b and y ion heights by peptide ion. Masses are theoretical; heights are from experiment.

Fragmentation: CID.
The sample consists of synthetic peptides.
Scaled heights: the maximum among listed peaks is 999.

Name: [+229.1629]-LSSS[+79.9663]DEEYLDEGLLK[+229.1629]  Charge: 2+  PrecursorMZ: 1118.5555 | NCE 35
343.254 [100] "b1"
376.276 [430] "y1"
430.286 [140] "b2"
489.360 [250] "y2"
517.318 [80] "b3"
602.444 [110] "y3"
654.866 [30] "y9++"
659.465 [450] "y4"
684.317 [60] "b4"
719.387 [90] "y10++"
776.901 [30] "y11++"
788.508 [999] "y5"
799.344 [290] "b5"
860.400 [60] "y12++"
903.535 [450] "y6"
928.386 [180] "b6"
947.432 [40] "y14++"
1016.619 [330] "y7"
1057.429 [330] "b7"
1179.682 [370] "y8"
1220.492 [220] "b8"
1308.725 [240] "y9"
1333.576 [290] "b9"
1437.767 [629] "y10"
1448.603 [380] "b10"
1552.794 [300] "y11"
1577.646 [130] "b11"
1634.667 [40] "b12"
1719.793 [40] "y12"
1747.751 [70] "b13"
1806.825 [30] "y13"
1860.835 [130] "b14"
1893.857 [40] "y14"

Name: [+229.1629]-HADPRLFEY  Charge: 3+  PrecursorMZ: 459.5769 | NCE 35
182.081 [260] "y1"
184.118 [20] "b1++"
219.637 [20] "b2++"
277.150 [619] "b3++"
311.124 [20] "y2"
364.192 [20] "y5++"
367.229 [130] "b1"
403.727 [80] "b5++"
412.719 [170] "y6++"
438.266 [80] "b2"
505.751 [20] "y8++"
533.803 [220] "b7++"
553.293 [569] "b3"
598.325 [999] "b8++"
650.346 [10] "b4"
806.447 [20] "b5"
824.430 [180] "y6"

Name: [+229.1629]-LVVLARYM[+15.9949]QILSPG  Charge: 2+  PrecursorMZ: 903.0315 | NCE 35
343.254 [20] "b1"
442.323 [30] "b2"
541.391 [30] "b3"
654.475 [30] "b4"
660.389 [40] "b9++"
716.931 [120] "b10++"
725.512 [20] "b5"
773.473 [420] "b11++"
816.989 [999] "b12++"
865.515 [20] "b13++"
881.613 [20] "b6"
1044.677 [10] "b7"
1080.551 [10] "y9"
1151.588 [20] "y10"
1191.712 [10] "b8"
1264.672 [20] "y11"
1319.771 [10] "b9"
1363.740 [20] "y12"
1432.855 [20] "b10"
1462.809 [20] "y13"
1545.939 [40] "b11"
1632.971 [40] "b12"

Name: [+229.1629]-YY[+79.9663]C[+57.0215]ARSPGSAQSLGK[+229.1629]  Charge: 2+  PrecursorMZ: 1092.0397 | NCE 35
376.276 [110] "y1"
393.234 [50] "b1"
433.297 [220] "y2"
460.274 [10] "y7++"
546.381 [130] "y3"
604.262 [10] "b7++"
632.773 [20] "b8++"
633.413 [240] "y4"
636.263 [50] "b2"
676.289 [10] "b9++"
761.472 [100] "y5"
774.412 [20] "y13++"
775.837 [30] "b11++"
796.294 [60] "b3"
819.353 [10] "b12++"
832.509 [170] "y6"
867.331 [160] "b4"
875.895 [30] "b13++"
895.927 [50] "y14++"
904.405 [50] "b14++"
919.541 [150] "y7"
976.562 [120] "y8"
1023.432 [370] "b5"
1073.615 [999] "y9"
1110.464 [90] "b6"
1160.647 [370] "y10"
1207.517 [70] "b7"
1264.538 [90] "b8"
1316.748 [80] "y11"
1351.570 [30] "b9"
1387.786 [50] "y12"
1422.607 [50] "b10"
1547.816 [60] "y13"
1550.666 [170] "b11"
1637.698 [20] "b12"
1750.782 [70] "b13"
1790.846 [50] "y14"
1807.804 [50] "b14"

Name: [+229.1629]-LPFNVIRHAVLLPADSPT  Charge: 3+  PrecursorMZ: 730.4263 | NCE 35
217.118 [30] "y2"
304.150 [10] "y3"
343.254 [10] "b1"
535.340 [20] "b7++"
587.375 [220] "b3"
603.869 [10] "b8++"
639.388 [50] "b9++"
688.922 [120] "b10++"
700.351 [40] "y7"
701.418 [20] "b4"
745.464 [310] "b11++"
801.952 [999] "y15++"
850.532 [10] "b13++"
886.051 [80] "b14++"
943.564 [260] "b15++"
987.080 [380] "b16++"

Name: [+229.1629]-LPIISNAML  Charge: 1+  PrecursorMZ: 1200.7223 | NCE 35
343.254 [60] "b1"
440.307 [30] "b2"
535.254 [20] "y5"
553.391 [290] "b3"
648.339 [10] "y6"
666.475 [340] "b4"
753.507 [180] "b5"
858.475 [420] "y8"
867.550 [340] "b6"
938.587 [859] "b7"
1069.628 [999] "b8"

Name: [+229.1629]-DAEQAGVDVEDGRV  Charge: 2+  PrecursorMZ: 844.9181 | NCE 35
331.209 [521] "y3"
345.197 [217] "b1"
416.234 [87] "b2"
446.236 [130] "y4"
545.277 [347] "b3"
572.783 [130] "y11++"
575.278 [217] "y5"
672.823 [130] "y13++"
673.335 [347] "b4"
674.347 [999] "y6"
744.373 [217] "b5"
786.379 [347] "b13++"
789.374 [130] "y7"
801.394 [217] "b6"
900.462 [260] "b7"
945.464 [174] "y9"
1015.489 [999] "b8"
1016.501 [781] "y10"
1114.558 [130] "b9"
1144.559 [87] "y11"
1243.600 [130] "b10"
1273.602 [43] "y12"
1344.639 [130] "y13"
1358.627 [564] "b11"

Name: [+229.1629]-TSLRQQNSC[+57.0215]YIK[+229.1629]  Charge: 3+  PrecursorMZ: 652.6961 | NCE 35
331.218 [54] "b1"
344.221 [65] "b4++"
376.276 [380] "y1"
408.250 [43] "b5++"
418.250 [54] "b2"
472.280 [43] "b6++"
489.360 [326] "y2"
507.268 [11] "y6++"
529.301 [98] "b7++"
531.334 [98] "b3"
572.817 [119] "b8++"
635.327 [76] "y8++"
652.423 [33] "y3"
687.435 [43] "b4"
713.377 [43] "y9++"
734.364 [271] "b10++"
769.919 [43] "y10++"
790.906 [141] "b11++"
812.454 [130] "y4"
813.435 [141] "y11++"
815.494 [22] "b5"
899.486 [999] "y5"
943.552 [22] "b6"
1013.529 [54] "y6"
1057.595 [11] "b7"
1141.587 [22] "y7"
1144.627 [11] "b8"
1269.646 [22] "y8"
1467.721 [22] "b10"
1580.805 [22] "b11"

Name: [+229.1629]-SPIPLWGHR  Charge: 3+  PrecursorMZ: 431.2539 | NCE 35
175.119 [30] "y1"
278.143 [110] "y4++"
317.202 [70] "b1"
369.199 [360] "y3"
383.211 [999] "y6++"
414.255 [30] "b2"
527.339 [859] "b3"
555.279 [509] "y4"
559.321 [30] "b8++"
668.363 [80] "y5"
737.476 [190] "b5"
765.415 [160] "y6"

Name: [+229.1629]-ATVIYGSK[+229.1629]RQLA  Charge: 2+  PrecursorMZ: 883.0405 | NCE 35
301.207 [120] "b1"
402.255 [200] "b2"
487.299 [40] "y4"
494.809 [20] "y7++"
501.323 [390] "b3"
576.340 [60] "y8++"
614.407 [350] "b4"
632.882 [120] "y9++"
639.895 [40] "b8++"
682.417 [50] "y10++"
717.945 [290] "b9++"
732.940 [130] "y11++"
777.471 [200] "b5"
781.975 [609] "b10++"
834.492 [100] "b6"
838.517 [999] "b11++"
844.557 [90] "y5"
921.524 [40] "b7"
931.589 [70] "y6"
988.610 [390] "y7"
1151.673 [460] "y8"
1264.757 [270] "y9"
1278.782 [20] "b8"
1363.826 [90] "y10"
1434.883 [10] "b9"
1464.874 [120] "y11"